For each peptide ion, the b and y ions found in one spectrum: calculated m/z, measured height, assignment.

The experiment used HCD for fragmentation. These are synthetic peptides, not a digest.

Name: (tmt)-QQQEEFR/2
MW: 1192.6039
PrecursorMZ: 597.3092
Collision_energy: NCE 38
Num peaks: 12
175.119 38 y1
322.187 100 y2
358.229 28 b1
451.230 15 y3
486.287 21 b2
580.273 4 y4
614.346 25 b3
708.331 6 y5
743.389 37 b4
836.390 18 y6
872.431 60 b5
1019.500 13 b6

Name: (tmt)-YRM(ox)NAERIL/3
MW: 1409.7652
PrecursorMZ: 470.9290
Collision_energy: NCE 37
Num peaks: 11
132.102 86 y1
245.186 29 y2
275.171 100 b2^2
393.234 71 b1
401.287 86 y3
405.710 14 b4^2
441.229 7 b5^2
505.750 21 b6^2
530.330 50 y4
601.367 57 y5
715.410 43 y6

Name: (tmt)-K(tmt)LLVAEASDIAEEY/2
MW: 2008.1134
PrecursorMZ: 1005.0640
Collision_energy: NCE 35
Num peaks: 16
182.081 10 y1
311.124 1 y2
587.428 8 b1
592.394 19 b7^2
635.910 9 b8^2
693.424 100 b9^2
700.512 6 b2
749.966 8 b10^2
785.484 5 b11^2
813.596 7 b3
850.006 2 b12^2
912.665 6 b4
983.702 3 b5
1112.744 3 b6
1183.781 1 b7
1385.840 2 b9

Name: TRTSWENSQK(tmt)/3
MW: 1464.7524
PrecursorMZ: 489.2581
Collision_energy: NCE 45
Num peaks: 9
258.156 14 b2
359.204 7 b3
376.276 100 y1
446.236 21 b4
504.334 15 y2
591.366 11 y3
632.315 14 b5
761.358 15 b6
875.401 3 b7

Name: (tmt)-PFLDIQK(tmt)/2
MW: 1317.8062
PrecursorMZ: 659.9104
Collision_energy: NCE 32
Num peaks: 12
327.223 1 b1
376.276 37 y1
474.291 29 b2
504.334 30 y2
587.375 27 b3
617.418 87 y3
702.402 100 b4
732.445 40 y4
815.486 22 b5
845.529 22 y5
943.545 19 b6
992.598 13 y6

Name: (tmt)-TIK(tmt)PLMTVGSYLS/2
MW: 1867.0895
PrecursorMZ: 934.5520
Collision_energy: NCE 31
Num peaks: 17
219.134 3 y2
331.218 4 b1
444.302 2 b2
571.872 17 b6^2
622.396 34 b7^2
671.930 37 b8^2
700.441 40 b9^2
743.957 100 b10^2
801.560 15 b3
825.489 70 b11^2
882.031 43 b12^2
1011.697 4 b5
1067.544 2 y10
1142.737 4 b6
1243.785 3 b7
1342.853 3 b8
1486.907 2 b10

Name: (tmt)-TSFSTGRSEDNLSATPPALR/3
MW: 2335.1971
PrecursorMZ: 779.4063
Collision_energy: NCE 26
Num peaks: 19
175.119 8 y1
331.218 3 b1
483.764 7 b7^2
553.346 10 y5
591.801 9 b9^2
649.315 100 b10^2
652.350 3 b4
654.393 4 y6
706.336 6 b11^2
725.430 3 y7
762.878 9 b12^2
806.394 6 b13^2
812.462 9 y8
841.913 5 b14^2
892.437 21 b15^2
1003.500 4 y19^2
1025.008 6 b18^2
1039.589 23 y10
1081.550 6 b19^2

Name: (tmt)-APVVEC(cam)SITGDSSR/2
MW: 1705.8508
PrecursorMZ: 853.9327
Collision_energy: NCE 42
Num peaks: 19
175.119 31 y1
262.151 8 y2
301.207 77 b1
349.183 100 y3
398.260 12 b2
464.210 5 y4
497.328 27 b3
521.231 8 y5
596.397 21 b4
622.279 10 y6
725.440 14 b5
735.363 6 y7
822.395 7 y8
885.470 7 b6
972.502 8 b7
982.426 15 y9
1111.468 11 y10
1210.537 9 y11
1406.658 17 y13